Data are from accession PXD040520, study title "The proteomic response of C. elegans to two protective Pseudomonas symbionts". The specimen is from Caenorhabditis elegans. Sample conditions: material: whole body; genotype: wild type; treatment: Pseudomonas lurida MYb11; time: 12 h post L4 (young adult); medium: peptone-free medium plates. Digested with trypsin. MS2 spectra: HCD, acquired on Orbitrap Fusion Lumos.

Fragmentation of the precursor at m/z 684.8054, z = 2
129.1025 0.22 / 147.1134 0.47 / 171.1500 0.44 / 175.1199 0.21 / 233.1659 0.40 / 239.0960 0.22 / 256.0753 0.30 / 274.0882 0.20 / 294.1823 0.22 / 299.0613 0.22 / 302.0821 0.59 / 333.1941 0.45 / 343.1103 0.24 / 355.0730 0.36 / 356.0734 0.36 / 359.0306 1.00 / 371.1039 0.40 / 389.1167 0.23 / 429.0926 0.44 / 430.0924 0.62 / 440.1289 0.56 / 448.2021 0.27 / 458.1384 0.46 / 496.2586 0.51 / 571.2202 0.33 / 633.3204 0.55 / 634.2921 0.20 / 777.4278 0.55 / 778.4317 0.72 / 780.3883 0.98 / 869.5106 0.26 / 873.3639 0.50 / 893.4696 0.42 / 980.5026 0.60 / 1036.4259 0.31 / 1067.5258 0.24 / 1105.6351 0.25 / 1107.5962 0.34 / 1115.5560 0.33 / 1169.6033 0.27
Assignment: C[Pyro-carbamidomethyl]GTSSIFHYWK
Estimated probability: 70%
Fragment ions:
- y5, 780.3883
- y7, 980.5026
- b3, 302.0821
- y4, 633.3204
- y3, 496.2586
- b8, 873.3639
- y1, 147.1134
- b5-H2O, 458.1384
- y2, 333.1941
- y6, 893.4696
- b4-H2O, 371.1039
- b6-H2O, 571.2202
- b9, 1036.4259
- internal-FHY, 448.2021
- y8, 1067.5258
- b4, 389.1167
- y1-H2O, 129.1025
- a3, 274.0882